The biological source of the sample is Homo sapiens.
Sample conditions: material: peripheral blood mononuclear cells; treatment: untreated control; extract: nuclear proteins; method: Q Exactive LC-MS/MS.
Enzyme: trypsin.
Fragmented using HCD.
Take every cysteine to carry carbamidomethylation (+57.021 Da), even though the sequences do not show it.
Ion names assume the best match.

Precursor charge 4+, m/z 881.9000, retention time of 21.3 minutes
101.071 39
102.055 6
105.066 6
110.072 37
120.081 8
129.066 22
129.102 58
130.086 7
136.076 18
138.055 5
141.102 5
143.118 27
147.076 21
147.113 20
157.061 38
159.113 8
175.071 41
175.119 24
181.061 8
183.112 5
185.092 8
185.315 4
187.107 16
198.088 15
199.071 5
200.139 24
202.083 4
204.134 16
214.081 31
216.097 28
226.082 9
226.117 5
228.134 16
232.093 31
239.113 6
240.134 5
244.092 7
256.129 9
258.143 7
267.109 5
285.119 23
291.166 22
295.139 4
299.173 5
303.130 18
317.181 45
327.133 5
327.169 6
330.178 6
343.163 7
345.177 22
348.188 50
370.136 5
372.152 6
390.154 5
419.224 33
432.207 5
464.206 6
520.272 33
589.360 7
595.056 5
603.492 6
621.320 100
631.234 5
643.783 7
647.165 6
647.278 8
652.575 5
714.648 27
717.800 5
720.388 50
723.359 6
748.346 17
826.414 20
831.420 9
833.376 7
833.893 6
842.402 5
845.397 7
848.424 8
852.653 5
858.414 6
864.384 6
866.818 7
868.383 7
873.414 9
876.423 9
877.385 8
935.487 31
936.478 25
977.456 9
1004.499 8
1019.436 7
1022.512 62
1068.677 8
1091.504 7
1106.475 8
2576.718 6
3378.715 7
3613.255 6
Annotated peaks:
y1: 147.113
y2: 204.134
y3: 291.166
y4: 348.188
y5: 419.224
y6: 520.272
y7: 621.320
y8: 720.388
y10: 935.487
y11: 1022.512
b2: 175.071
b3: 232.093
b4: 345.177
b5: 432.207
b18 2+: 877.385
y1-H2O: 129.102
y1-NH3: 130.086
y2-NH3: 187.107
y4-H2O: 330.178
y9-NH3: 831.420
y11-H2O: 1004.499
y18-H2O 2+: 833.893
b2-H2O: 157.061
b3-H2O: 214.081
b4-H2O: 327.169
b11-H2O: 1019.436
a2: 147.076
a4: 317.181
internal AG: 129.066
internal SQ-H2O: 198.088
internal QV-CO: 200.139
internal GSG: 202.083
internal SQ: 216.097
internal QV: 228.134
internal SGI-H2O: 240.134
internal QN(deam): 244.092
internal SGI: 258.143
internal SSQ-H2O: 285.119
internal SSQ: 303.130
immonium Q: 101.071
Leading candidate: SSGISSQN(deam)SSTSDGDRSVSSQSSSSVSSQVTTAGSGK (prob. 0.50); SSGISSQ(deam)NSSTSDGDRSVSSQSSSSVSSQVTTAGSGK (prob. 0.30); SSGISSQNSSTSDGDRSVSSQSSSSVSSQVTTAGSGK at M+1 (prob. 0.05)
Protein: CDKN2A-interacting protein (CDKN2AIP, Q9NXV6)
Location: 193-229